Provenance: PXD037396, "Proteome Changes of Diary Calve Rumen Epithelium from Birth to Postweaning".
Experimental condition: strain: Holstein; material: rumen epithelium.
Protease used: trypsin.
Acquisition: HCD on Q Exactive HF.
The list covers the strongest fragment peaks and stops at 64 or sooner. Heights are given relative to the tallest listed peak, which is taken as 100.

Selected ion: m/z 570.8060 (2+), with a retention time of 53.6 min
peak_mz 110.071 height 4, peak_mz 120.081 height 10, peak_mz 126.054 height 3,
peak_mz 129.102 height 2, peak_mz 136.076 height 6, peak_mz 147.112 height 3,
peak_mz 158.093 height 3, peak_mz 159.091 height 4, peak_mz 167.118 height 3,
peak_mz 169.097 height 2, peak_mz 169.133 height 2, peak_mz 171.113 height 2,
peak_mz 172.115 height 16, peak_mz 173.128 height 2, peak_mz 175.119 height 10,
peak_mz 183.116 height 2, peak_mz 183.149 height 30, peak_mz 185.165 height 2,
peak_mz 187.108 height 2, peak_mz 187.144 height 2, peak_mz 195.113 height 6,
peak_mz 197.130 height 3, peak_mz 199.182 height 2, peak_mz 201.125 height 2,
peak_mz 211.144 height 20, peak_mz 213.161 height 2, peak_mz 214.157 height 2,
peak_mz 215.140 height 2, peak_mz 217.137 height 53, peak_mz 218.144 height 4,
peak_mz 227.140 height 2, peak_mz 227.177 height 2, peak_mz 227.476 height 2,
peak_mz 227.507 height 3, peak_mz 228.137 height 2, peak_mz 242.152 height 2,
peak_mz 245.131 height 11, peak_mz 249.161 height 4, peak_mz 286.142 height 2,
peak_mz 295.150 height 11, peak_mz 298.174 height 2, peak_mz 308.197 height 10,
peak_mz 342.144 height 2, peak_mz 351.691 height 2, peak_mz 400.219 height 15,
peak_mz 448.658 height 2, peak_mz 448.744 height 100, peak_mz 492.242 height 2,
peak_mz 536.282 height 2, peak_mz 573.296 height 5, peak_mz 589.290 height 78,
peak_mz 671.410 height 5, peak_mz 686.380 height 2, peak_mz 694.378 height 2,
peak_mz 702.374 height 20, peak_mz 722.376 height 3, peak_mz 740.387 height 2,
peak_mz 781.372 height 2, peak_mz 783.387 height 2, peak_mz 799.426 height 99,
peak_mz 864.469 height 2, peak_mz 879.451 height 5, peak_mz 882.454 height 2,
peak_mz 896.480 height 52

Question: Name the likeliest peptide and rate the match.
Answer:
  MLPPLPMWR - 99%

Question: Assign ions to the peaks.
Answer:
y1: 175.119
y3: 492.242
y4: 589.290
y4++: 295.150
y5: 702.374
y5++: 351.691
y6: 799.426
y6++: 400.219
y7: 896.480
y7++: 448.744
b2: 245.131
y1-NH3: 158.093
y7-NH3: 879.451
a2: 217.137
internal PP-CO: 167.118
internal LP-CO: 183.149
internal PP: 195.113
internal LP: 211.144
internal LPP: 308.197
imm(W): 159.091

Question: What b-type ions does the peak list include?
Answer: b2.

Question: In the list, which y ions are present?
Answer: y1, y3, y4, y5, y6 and y7.